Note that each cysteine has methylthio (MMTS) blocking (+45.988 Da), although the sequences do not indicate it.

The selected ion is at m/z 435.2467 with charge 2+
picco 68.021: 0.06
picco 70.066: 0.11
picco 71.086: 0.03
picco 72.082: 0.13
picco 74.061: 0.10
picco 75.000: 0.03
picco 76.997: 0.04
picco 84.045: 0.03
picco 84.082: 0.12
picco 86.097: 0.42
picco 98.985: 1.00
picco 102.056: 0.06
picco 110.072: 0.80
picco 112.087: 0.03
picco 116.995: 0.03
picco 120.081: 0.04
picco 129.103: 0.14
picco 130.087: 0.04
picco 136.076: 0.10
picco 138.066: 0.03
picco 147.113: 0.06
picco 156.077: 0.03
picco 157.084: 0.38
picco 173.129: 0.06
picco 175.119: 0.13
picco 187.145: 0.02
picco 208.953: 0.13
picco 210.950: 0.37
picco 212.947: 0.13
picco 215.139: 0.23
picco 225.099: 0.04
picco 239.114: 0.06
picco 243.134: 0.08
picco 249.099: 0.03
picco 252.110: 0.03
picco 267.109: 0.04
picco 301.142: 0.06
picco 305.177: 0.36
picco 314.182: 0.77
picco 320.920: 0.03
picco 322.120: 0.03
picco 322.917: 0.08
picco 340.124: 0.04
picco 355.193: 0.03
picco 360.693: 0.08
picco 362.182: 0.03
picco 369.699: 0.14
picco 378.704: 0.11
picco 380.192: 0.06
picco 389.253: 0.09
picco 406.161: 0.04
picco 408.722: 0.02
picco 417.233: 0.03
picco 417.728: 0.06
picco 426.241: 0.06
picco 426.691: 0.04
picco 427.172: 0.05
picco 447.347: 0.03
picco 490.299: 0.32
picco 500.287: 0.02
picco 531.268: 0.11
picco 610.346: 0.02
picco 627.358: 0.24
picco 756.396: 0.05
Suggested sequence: LEHTTLR
Match confidence: 98%
Not ruled out: nothing close
Modified residues: none
Molecular formula: C37H64N12O12
Error: +2.5 ppm
Cleavages seen: 5 of 6
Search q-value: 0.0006
From protein: DNA-directed RNA polymerase II subunit RPB1 (POLR2A, P24928)
Assignments:
Imm-H	110.072
y5^2	314.182
Imm-L/I	86.097
y5-H2O^2	305.177
y4	490.299
y5	627.358
a2	215.139
y6-H2O^2	369.699
y1	175.119
y6^2	378.704
Imm-T	74.061
y3	389.253
b2	243.134
int HT	239.114
b3	380.192
precursor-H2O^2	426.241
Imm-E	102.056
y6	756.396
int EH	267.109
Imm-E-H2O	84.045
b3-H2O	362.182
Imm-R-NH3	112.087
int EH-H2O	249.099

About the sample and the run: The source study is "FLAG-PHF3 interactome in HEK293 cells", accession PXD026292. In terms of species, the sample is from Homo sapiens. The study identifies PHF3 as a reader of the phosphorylated RNA polymerase II C-terminal domain and a regulator of transcription and mRNA stability. This dataset maps the PHF3 interactome: FLAG-tagged PHF3 was transiently expressed in HEK293T cells and immunoprecipitated with anti-FLAG beads, with empty-vector immunoprecipitations as controls, across several independent experiments. Sample details: strain: HEK293T; material: cells (anti-FLAG immunoprecipitate); time: 48 h after transfection. The peptides result from digestion with trypsin. MS2 spectra: HCD, acquired on Q Exactive.